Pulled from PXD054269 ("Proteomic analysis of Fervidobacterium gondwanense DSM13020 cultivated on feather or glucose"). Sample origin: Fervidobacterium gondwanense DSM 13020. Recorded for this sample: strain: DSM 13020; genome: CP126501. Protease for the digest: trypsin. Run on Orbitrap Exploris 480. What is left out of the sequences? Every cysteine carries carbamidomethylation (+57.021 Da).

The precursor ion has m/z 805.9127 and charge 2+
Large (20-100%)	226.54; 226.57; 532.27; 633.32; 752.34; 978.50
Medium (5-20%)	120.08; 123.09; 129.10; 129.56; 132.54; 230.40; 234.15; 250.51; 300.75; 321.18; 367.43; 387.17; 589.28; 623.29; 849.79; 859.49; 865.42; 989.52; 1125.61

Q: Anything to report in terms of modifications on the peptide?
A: Yes, it is modified: cyclisation to pyroglutamate on the N-terminus.

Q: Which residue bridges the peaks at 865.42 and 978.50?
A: Gap of 113.08 observed, consistent with residue mass 113.08 for leucine or isoleucine (L/I).

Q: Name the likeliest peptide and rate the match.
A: [Gln->pyro-Glu]-QQFVHELITPNSSK
Confidence: confident
Alternative assignments: n/a

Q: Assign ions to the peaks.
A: immonium F at 120.08, y1-H2O at 129.10, y2 at 234.15, y3 at 321.18, b3 at 387.17, y5 at 532.27, b5 at 623.29, y6 at 633.32, b6 at 752.34, y8 at 859.49, b7 at 865.42, b8 at 978.50

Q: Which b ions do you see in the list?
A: b3, b5, b6, b7 and b8.

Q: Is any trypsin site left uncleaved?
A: Zero.